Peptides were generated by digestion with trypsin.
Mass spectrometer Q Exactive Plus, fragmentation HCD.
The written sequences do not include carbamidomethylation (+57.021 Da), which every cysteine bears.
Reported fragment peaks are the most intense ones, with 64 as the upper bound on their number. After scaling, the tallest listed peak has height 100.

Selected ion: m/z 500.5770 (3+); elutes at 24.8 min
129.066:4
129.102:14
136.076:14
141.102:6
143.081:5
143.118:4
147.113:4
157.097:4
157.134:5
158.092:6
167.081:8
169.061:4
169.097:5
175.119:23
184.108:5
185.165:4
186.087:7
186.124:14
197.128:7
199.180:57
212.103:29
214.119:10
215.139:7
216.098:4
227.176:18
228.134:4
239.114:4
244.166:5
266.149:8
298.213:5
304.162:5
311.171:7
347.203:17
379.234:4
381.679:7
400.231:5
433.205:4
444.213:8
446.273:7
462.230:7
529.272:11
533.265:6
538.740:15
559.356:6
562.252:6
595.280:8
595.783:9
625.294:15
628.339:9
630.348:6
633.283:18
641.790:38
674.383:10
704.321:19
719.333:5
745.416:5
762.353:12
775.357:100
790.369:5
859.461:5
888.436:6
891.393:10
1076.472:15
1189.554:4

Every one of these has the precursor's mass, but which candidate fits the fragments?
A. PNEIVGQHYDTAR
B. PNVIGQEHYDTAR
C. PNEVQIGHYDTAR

Answer: B, PNVIGQEHYDTAR.

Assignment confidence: 99%
Fragment matches: 136.076 (immonium Y), 158.092 (y1-17), 175.119 (y1), 184.108 (a2), 212.103 (b2), 311.171 (b3), 347.203 (y3), 381.679 (y6^2), 462.230 (y4), 538.740 (y9^2), 595.280 (y10^2), 595.783 (y10^2 iso1), 625.294 (y5), 762.353 (y6), 891.393 (y7), 1076.472 (y9), 1189.554 (y10)